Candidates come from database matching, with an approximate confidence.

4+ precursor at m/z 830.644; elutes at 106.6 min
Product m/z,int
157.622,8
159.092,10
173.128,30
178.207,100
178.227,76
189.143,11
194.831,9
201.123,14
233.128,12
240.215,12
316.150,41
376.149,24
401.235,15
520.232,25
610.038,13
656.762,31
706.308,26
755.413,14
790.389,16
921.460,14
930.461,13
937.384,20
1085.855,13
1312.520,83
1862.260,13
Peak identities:
159.092,W immonium
173.128,a_2
201.123,b_2
316.150,b_3
376.149,int(PYD)
520.232,y_4
656.762,y_10^2
706.308,y_5
790.389,b_13-17^2
937.384,y_7
1312.520,y_10
Putative peptide: SLDIYSFIK(gg)EANTLNLAPYDAC(cam)WNAC(cam)R
Chance of being right: 0.60

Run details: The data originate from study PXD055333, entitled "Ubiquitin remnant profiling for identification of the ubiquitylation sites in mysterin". Sample source (organism): Homo sapiens. Conditions of this sample: strain: HEK293T; material: cells; genotype: mysterin RING finger mutant (H4014N) overexpression; extract: K-ε-GG ubiquitin remnant peptide enrichment. The enzyme used for digestion was trypsin. Note that the data were acquired on Orbitrap Fusion Lumos with HCD fragmentation.